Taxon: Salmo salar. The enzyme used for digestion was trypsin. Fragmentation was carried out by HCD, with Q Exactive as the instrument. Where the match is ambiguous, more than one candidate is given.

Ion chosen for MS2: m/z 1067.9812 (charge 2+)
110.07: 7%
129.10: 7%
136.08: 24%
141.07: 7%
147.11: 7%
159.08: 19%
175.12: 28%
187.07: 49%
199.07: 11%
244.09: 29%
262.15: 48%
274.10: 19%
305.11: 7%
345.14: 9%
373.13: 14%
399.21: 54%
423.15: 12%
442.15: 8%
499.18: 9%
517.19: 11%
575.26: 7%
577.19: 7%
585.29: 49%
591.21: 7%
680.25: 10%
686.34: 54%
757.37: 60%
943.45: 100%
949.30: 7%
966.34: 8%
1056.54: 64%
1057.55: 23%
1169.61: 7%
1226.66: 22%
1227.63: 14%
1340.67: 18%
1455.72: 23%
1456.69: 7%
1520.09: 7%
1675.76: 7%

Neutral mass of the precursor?
First m/z − 1.00728, then × 2: 2133.948 Da.

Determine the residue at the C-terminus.
That is arginine (R).

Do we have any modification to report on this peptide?
Modifications to report: none.

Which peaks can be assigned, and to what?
{"175.12": "y1 +R", "262.15": "y2 +S", "399.21": "y3 +H", "585.29": "y4 +W", "686.34": "y5 +T", "757.37": "y6 +A", "943.45": "y7 +W", "1056.54": "y8 +I", "1169.61": "y9 +I", "1226.66": "y10 +G", "1340.67": "y11 +N", "1455.72": "y12 +D", "187.07": "b2 +DA", "244.09": "b3 +G", "373.13": "b4 +E", "517.19": "b6 +SG", "680.25": "b7 +Y", "966.34": "b10 +DNG", "442.15": "b5-H2O", "499.18": "b6-H2O", "949.30": "b10-NH3", "159.08": "a2", "345.14": "a4", "274.10": "internal GES", "423.15": "internal SGYD", "110.07": "imm. H", "136.08": "imm. Y"}

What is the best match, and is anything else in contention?
1. DAGESGYDNGIIWATWHSR | 0.99

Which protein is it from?
ribonuclease H (LOC106609923, A0ABM3F5J3), residues 420 to 438 (not unique: other genes encoding it, 1).

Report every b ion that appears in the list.
b2, b3, b4, b6, b7 and b10.